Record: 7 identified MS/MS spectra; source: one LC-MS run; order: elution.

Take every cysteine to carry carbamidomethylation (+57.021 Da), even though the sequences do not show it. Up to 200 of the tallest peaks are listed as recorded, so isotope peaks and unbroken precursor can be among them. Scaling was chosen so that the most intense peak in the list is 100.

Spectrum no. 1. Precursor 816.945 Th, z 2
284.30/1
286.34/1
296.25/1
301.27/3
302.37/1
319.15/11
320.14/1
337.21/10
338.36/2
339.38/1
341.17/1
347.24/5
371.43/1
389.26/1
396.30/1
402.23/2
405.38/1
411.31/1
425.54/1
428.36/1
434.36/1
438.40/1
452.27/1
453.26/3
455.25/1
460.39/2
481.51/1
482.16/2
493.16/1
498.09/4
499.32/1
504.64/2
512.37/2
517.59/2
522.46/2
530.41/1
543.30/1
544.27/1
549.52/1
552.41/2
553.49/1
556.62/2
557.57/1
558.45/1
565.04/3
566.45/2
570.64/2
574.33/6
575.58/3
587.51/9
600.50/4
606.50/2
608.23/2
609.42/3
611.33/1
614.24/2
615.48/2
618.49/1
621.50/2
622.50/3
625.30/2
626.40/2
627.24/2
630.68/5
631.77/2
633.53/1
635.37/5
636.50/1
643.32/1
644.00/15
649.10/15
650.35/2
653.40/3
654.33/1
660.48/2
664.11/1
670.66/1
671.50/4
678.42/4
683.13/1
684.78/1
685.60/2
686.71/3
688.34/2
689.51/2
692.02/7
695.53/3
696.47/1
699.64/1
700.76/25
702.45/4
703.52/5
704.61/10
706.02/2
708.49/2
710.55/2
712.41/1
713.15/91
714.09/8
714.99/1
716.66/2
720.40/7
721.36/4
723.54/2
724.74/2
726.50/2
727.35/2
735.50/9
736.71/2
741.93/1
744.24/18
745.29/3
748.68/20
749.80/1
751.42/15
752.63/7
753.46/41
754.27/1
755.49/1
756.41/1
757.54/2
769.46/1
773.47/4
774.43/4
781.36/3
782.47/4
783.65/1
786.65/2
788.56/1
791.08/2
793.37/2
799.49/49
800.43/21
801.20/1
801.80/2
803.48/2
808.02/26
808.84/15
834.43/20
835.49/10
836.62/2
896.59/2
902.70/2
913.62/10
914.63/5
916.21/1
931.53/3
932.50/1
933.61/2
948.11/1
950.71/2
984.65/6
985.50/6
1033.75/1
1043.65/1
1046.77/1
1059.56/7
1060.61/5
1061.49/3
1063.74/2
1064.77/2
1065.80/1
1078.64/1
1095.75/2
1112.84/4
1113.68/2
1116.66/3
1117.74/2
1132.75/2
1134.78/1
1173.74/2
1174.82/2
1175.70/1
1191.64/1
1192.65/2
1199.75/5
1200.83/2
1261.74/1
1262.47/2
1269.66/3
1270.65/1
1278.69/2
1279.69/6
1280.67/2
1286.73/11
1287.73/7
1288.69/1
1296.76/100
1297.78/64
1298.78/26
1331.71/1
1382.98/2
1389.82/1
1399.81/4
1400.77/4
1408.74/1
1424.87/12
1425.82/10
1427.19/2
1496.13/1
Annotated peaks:
- 347.24: y3 +ISK
- 460.39: y4 +I
- 574.33: y6 +GG
- 799.49: y8 +PQ
- 913.62: y9 +N
- 984.65: y10 +A
- 1199.75: y12 +SQ
- 600.50: y12++
- 1296.76: y13 +P
- 649.10: y13++
- 1424.87: y14 +K
- 713.15: y14++
- 748.68: y15++ +A
- 337.21: b3 +HAK
- 720.40: b7
- 834.43: b8 +N
- 931.53: b9 +P
- 1059.56: b10 +Q
- 1116.66: b11 +G
- 1173.74: b12 +G
- 587.51: b12++
- 1286.73: b13 +I
- 644.00: b13++
- 1399.81: b14 +I
- 782.47: y8-NH3
- 1279.69: y13-NH3
- 319.15: b3-H2O
- 703.52: b7-NH3
- 1269.66: b13-NH3
- 808.02: prec-H2O++
- 783.65: y8-NH3 isotope
- 800.43: y8 isotope
- 835.49: b8 isotope
- 932.50: b9 isotope
- 1060.61: b10 isotope
- 1117.74: b11 isotope
- 1174.82: b12 isotope
- 1200.83: y12 isotope
- 1270.65: b13-NH3 isotope
- 1280.67: y13-NH3 isotope
- 1287.73: b13 isotope
- 1297.78: y13 isotope
- 1400.77: b14 isotope
- 1425.82: y14 isotope
Top hit: HAKPSQANPQGGIISK
P(correct): 0.99
Lower-ranked matches: n/a

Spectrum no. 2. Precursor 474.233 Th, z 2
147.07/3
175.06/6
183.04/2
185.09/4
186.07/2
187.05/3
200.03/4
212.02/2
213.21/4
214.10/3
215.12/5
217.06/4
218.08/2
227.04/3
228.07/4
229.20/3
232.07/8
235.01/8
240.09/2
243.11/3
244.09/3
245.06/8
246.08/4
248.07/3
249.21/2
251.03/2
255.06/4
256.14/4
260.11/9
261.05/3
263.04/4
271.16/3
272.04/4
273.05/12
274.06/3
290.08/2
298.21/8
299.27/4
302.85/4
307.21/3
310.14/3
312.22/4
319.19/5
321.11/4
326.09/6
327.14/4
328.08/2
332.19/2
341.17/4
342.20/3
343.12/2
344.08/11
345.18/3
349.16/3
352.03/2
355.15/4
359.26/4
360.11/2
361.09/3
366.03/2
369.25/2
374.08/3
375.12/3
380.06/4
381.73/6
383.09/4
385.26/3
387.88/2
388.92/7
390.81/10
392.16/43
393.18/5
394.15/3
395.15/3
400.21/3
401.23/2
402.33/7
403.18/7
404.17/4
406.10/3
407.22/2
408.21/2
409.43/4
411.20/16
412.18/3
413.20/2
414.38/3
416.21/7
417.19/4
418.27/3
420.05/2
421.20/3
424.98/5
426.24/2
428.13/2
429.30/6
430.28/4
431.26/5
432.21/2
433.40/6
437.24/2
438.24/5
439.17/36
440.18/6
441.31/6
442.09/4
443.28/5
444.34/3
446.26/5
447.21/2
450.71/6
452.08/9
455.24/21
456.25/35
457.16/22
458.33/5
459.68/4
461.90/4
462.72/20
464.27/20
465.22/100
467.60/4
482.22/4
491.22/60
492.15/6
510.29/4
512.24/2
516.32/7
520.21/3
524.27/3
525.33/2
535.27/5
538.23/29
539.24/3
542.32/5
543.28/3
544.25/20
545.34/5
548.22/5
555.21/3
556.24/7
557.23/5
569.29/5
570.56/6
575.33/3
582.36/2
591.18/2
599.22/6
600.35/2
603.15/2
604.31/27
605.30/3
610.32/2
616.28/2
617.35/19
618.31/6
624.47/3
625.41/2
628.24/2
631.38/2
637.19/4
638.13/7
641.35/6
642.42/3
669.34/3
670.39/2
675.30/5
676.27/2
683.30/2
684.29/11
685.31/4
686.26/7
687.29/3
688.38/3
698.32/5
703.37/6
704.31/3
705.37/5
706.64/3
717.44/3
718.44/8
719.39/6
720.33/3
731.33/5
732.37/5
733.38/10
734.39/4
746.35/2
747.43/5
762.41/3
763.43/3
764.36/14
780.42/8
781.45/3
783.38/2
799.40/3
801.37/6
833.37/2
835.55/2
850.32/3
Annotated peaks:
- 175.06: y1 +R
- 232.07: y2 +G
- 392.16: y3 +C
- 491.22: y4 +V
- 604.31: y5 +I
- 703.37: y6 +V
- 245.06: b2 +ED
- 344.08: b3 +V
- 556.24: b5 +IV
- 227.04: b2-H2O
- 326.09: b3-H2O
- 439.17: b4-H2O
- 538.23: b5-H2O
- 465.22: prec-H2O++
- 393.18: y3 isotope
- 440.18: b4-H2O isotope
- 492.15: y4 isotope
- 539.24: b5-H2O isotope
- 605.30: y5 isotope
- 704.31: y6 isotope
Top hit: EDVIVCGR
P(correct): 0.99
Lower-ranked matches: n/a

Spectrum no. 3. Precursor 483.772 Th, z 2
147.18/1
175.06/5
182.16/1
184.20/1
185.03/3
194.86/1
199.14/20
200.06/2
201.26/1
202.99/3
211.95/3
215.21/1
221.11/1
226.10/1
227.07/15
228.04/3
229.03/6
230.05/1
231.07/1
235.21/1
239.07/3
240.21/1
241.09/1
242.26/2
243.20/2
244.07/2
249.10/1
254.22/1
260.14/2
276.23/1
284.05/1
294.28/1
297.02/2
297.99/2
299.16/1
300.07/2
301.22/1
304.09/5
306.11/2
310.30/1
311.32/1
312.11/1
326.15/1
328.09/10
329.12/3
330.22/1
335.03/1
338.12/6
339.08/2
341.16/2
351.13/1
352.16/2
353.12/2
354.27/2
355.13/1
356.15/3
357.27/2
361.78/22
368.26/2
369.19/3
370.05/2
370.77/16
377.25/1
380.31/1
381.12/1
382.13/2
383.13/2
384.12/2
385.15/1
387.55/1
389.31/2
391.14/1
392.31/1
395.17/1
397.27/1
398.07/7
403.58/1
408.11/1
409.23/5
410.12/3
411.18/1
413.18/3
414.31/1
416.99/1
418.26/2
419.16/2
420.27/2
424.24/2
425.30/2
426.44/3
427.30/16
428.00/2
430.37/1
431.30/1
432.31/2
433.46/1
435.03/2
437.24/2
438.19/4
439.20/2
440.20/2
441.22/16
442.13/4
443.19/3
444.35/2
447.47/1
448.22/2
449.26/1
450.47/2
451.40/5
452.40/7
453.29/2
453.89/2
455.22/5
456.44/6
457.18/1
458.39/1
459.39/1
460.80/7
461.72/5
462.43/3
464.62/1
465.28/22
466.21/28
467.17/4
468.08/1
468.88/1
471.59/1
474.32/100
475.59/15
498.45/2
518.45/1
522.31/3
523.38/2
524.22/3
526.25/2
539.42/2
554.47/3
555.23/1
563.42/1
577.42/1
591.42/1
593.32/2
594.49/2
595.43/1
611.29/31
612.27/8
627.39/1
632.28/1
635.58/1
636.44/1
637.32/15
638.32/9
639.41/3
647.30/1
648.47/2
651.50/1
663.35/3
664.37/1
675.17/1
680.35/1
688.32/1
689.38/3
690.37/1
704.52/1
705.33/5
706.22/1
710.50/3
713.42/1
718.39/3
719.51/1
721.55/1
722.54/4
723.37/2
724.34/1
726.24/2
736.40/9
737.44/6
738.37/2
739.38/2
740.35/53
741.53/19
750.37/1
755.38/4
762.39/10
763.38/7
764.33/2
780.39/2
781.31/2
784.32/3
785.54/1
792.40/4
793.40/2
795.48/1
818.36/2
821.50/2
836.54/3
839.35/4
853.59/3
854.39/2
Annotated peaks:
- 175.06: y1 +R
- 304.09: y2 +E
- 441.22: y3 +H
- 611.29: y5 +GL
- 740.35: y6 +E
- 370.77: y6++
- 427.30: y7++ +L
- 227.07: b2 +LL
- 356.15: b3 +E
- 413.18: b4 +G
- 663.35: b6 +LH
- 792.40: b7 +E
- 361.78: y6-H2O++
- 338.12: b3-H2O
- 199.14: a2
- 328.09: a3
- 474.32: prec-H2O++
- 475.59: prec-NH3++
- 442.13: y3 isotope
- 612.27: y5 isotope
- 664.37: b6 isotope
- 741.53: y6 isotope
- 793.40: b7 isotope
Top hit: LLEGLHER
P(correct): 0.99
Lower-ranked matches: n/a

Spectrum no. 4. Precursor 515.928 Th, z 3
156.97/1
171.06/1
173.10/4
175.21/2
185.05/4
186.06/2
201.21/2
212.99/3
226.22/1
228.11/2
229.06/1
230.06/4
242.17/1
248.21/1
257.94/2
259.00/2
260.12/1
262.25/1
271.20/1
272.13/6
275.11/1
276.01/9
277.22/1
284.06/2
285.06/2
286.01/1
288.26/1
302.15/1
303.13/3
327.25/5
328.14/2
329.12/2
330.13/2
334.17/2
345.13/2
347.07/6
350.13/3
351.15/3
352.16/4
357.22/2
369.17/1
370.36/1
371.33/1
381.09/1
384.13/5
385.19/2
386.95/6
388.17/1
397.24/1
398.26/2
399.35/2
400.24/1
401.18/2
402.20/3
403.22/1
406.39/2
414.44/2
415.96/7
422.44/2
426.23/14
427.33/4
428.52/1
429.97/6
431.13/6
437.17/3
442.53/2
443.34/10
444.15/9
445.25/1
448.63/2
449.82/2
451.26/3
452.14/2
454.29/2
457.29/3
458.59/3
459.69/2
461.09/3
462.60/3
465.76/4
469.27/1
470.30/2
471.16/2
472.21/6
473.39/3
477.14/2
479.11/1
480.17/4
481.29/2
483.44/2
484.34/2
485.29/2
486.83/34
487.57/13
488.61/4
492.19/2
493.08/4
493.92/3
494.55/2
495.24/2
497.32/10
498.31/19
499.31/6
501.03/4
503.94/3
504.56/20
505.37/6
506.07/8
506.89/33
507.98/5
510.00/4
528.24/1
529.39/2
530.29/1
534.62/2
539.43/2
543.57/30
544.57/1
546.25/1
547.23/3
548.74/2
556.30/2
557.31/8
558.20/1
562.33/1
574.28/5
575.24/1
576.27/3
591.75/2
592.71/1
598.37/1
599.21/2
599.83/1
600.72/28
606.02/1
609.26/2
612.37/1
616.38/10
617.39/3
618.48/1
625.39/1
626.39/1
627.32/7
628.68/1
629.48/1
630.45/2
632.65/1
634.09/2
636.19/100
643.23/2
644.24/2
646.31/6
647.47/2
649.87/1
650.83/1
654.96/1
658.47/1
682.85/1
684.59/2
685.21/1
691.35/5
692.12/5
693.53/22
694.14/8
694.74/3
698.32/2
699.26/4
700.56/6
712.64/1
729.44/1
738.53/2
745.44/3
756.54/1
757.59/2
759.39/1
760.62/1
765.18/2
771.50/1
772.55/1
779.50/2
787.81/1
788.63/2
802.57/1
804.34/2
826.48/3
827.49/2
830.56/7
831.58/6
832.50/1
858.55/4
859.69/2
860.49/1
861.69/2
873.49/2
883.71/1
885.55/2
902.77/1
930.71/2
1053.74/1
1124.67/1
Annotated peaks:
- 616.38: y6
- 443.34: y8++ +LR
- 486.83: y9++ +S
- 543.57: y10++ +I
- 600.72: y11++ +N
- 636.19: y12++ +A
- 693.53: y13++ +D
- 276.01: b2 +CD
- 347.07: b3 +A
- 461.09: b4 +N
- 574.28: b5 +I
- 557.31: b5-NH3
- 558.20: b5-NH3 isotope
- 575.24: b5 isotope
- 617.39: y6 isotope
Top hit: CDANISLRPIGSDK
P(correct): 0.99
Lower-ranked matches: n/a

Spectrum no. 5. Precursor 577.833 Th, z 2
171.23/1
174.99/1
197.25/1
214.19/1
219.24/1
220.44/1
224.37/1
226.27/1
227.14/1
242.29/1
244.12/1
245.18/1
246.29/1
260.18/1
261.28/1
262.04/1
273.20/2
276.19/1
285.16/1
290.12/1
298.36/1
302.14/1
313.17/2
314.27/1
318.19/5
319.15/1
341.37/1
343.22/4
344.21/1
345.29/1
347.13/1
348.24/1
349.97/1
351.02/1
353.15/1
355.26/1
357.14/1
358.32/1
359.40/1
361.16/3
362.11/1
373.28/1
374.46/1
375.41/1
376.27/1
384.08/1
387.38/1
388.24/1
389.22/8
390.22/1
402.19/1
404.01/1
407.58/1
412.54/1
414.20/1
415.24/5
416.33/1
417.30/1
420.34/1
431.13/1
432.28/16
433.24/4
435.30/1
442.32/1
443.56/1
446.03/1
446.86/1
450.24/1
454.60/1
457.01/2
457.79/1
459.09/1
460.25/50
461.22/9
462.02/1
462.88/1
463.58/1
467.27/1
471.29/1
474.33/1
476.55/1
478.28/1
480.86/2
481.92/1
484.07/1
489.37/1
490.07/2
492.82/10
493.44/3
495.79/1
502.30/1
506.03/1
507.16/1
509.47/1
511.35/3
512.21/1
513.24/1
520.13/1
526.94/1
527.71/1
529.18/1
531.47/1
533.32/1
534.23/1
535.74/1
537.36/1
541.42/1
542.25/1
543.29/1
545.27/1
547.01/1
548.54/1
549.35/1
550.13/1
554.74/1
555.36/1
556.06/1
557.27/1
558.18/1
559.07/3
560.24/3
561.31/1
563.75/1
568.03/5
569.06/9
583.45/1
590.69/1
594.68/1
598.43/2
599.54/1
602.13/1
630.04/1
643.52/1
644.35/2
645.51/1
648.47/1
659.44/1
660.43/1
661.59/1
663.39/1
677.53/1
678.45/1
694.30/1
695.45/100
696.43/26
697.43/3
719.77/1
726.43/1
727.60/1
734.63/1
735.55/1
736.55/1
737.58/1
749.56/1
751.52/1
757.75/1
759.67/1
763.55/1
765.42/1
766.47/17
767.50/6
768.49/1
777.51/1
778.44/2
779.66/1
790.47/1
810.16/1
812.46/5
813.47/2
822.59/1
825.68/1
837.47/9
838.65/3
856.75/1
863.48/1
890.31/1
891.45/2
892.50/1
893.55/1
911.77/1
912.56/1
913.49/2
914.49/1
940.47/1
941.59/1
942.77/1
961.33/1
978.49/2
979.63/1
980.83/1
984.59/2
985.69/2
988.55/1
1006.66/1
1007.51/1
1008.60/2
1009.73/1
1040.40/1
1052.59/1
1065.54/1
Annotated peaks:
- 343.22: y3 +PVK
- 511.35: y5 +PA
- 695.45: y7 +PS
- 766.47: y8 +A
- 837.47: y9 +A
- 492.82: y10++ +F
- 318.19: b3 +GLF
- 389.22: b4 +A
- 460.25: b5 +A
- 812.46: b9
- 361.16: a4
- 432.28: a5
- 569.06: prec-H2O++
- 390.22: b4 isotope
- 461.22: b5 isotope
- 512.21: y5 isotope
- 696.43: y7 isotope
- 767.50: y8 isotope
- 813.47: b9 isotope
- 838.65: y9 isotope
Top hit: GLFAAPSPAPVK
P(correct): 0.99
Lower-ranked matches: n/a

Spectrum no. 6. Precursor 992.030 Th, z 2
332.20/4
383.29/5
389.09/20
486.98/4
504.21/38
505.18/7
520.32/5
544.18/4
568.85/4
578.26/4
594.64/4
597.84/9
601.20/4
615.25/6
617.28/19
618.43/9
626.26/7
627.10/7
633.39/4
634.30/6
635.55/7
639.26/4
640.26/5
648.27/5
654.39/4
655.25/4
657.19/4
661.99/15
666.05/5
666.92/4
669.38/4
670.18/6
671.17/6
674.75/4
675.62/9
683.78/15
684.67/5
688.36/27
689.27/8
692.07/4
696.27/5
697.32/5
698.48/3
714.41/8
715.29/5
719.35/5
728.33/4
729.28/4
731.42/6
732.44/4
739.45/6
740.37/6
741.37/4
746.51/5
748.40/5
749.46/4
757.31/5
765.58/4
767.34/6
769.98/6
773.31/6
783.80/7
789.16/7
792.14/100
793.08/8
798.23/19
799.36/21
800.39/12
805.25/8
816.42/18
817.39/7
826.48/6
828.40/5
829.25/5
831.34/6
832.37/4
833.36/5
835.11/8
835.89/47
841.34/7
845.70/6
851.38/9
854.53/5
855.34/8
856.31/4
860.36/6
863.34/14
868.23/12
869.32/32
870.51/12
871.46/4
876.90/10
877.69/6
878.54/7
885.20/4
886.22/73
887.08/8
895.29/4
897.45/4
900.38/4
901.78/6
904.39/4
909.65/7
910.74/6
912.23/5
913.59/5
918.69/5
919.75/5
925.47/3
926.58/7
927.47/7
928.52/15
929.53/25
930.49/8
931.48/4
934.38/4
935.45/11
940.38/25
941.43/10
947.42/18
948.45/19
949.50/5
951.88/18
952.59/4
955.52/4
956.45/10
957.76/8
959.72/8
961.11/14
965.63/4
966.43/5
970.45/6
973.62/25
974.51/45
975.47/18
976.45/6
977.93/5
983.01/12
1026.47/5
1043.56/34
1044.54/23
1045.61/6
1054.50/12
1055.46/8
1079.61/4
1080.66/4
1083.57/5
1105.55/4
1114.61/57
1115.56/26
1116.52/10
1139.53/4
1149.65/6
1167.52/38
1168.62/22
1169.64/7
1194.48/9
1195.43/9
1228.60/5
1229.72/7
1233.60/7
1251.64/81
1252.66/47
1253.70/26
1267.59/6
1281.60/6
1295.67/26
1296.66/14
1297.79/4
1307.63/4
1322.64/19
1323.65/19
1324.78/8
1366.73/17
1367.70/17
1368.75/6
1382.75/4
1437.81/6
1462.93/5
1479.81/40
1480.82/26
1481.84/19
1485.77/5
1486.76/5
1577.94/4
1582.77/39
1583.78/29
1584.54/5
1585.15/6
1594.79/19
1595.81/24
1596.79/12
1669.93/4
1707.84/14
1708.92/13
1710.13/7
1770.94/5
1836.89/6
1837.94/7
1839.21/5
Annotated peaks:
- 389.09: y3 +IEK
- 504.21: y4 +D
- 617.28: y5 +I
- 688.36: y6 +A
- 816.42: y7 +Q
- 929.53: y8 +I
- 1043.56: y9 +N
- 1114.61: y10 +A
- 1251.64: y11 +H
- 1322.64: y12 +A
- 661.99: y12++
- 1485.77: y13 +Y
- 1582.77: y14 +P
- 792.14: y14++
- 835.89: y15++ +S
- 1770.94: y16 +T
- 886.22: y16++
- 935.45: y17++ +V
- 869.32: b8
- 940.38: b9 +A
- 1054.50: b10 +N
- 1167.52: b11 +I
- 1295.67: b12 +Q
- 1366.73: b13 +A
- 683.78: b13++
- 1479.81: b14 +I
- 1594.79: b15 +D
- 1707.84: b16 +I
- 1836.89: b17 +E
- 799.36: y7-NH3
- 1233.60: y11-H2O
- 383.29: b4-H2O
- 714.41: b7-H2O
- 851.38: b8-H2O
- 1149.65: b11-H2O
- 633.39: a6
- 983.01: prec-H2O++
- 505.18: y4 isotope
- 618.43: y5 isotope
- 689.27: y6 isotope
- 715.29: b7-H2O isotope
- 800.39: y7-NH3 isotope
- 817.39: y7 isotope
- 870.51: b8 isotope
- 930.49: y8 isotope
- 941.43: b9 isotope
- 1044.54: y9 isotope
- 1055.46: b10 isotope
- 1115.56: y10 isotope
- 1168.62: b11 isotope
- 1252.66: y11 isotope
- 1296.66: b12 isotope
- 1323.65: y12 isotope
- 1367.70: b13 isotope
- 1480.82: b14 isotope
- 1486.76: y13 isotope
- 1583.78: y14 isotope
- 1595.81: b15 isotope
- 1708.92: b16 isotope
- 1837.94: b17 isotope
Top hit: LVTSPYAHANIQAIDIEK
P(correct): 0.99
Lower-ranked matches: n/a

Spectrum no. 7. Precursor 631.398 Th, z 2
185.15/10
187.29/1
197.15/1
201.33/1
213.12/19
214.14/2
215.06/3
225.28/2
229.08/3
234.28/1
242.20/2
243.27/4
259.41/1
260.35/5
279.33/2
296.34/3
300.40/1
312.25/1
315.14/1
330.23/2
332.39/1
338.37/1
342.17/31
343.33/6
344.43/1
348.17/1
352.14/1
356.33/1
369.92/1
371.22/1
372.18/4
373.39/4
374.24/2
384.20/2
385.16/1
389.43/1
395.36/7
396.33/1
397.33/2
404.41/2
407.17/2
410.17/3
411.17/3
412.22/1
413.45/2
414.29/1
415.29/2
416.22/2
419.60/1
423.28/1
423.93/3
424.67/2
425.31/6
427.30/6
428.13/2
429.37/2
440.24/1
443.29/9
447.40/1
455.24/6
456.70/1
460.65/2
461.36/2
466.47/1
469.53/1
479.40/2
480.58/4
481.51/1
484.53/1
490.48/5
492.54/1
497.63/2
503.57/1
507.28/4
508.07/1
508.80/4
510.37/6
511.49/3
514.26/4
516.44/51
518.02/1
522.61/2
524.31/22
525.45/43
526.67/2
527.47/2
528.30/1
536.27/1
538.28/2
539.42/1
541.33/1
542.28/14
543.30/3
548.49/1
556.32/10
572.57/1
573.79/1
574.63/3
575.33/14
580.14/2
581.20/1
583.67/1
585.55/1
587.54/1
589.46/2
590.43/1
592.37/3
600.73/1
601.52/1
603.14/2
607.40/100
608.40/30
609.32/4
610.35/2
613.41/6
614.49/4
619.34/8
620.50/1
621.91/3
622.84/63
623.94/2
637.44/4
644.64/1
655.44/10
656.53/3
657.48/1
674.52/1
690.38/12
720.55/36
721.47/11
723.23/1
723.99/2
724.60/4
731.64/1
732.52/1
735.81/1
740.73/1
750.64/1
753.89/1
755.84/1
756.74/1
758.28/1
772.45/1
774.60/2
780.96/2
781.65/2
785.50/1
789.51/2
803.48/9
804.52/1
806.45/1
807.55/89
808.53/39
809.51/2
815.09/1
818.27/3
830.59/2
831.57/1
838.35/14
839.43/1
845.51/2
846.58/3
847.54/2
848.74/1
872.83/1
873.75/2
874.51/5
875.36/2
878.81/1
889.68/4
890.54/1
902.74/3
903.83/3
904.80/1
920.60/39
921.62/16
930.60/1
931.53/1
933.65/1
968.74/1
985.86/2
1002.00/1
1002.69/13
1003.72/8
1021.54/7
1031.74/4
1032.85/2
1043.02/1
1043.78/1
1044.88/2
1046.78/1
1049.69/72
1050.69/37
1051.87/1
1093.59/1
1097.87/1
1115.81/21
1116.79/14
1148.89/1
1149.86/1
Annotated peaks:
- 260.35: y2 +IK
- 510.37: y4 +HL
- 607.40: y5 +P
- 720.55: y6 +L
- 807.55: y7 +S
- 920.60: y8 +L
- 1049.69: y9 +E
- 525.45: y9++
- 575.33: y10++ +V
- 213.12: b2 +LV
- 342.17: b3 +E
- 455.24: b4 +L
- 542.28: b5 +S
- 655.44: b6 +L
- 889.68: b8 +PH
- 1002.69: b9 +L
- 1115.81: b10 +I
- 243.27: y2-NH3
- 1031.74: y9-H2O
- 524.31: b5-H2O
- 637.44: b6-H2O
- 185.15: a2
- 427.30: a4
- 622.84: prec-H2O++
- 511.49: y4 isotope
- 543.30: b5 isotope
- 608.40: y5 isotope
- 656.53: b6 isotope
- 721.47: y6 isotope
- 808.53: y7 isotope
- 890.54: b8 isotope
- 921.62: y8 isotope
- 1003.72: b9 isotope
- 1032.85: y9-H2O isotope
- 1050.69: y9 isotope
- 1116.79: b10 isotope
Top hit: LVELSLPHLIK
P(correct): 0.99
Lower-ranked matches: n/a

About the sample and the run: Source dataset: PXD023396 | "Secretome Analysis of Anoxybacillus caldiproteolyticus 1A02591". The sample material stems from Thermaerobacillus caldiproteolyticus. The sample: strain: 1A02591; material: culture supernatant (secretome); medium: casein medium (0.3% casein, 0.2% yeast extract, artificial seawater, pH 7.5); time: 12 h growth at 55°C; extract: TCA/acetone precipitated proteins, trypsin digest; genome: JAEILW000000000. The peptides come from proteins digested with trypsin. Measured on LTQ Orbitrap Elite (CID). Expect fragment mass errors of up to 0.5 m/z.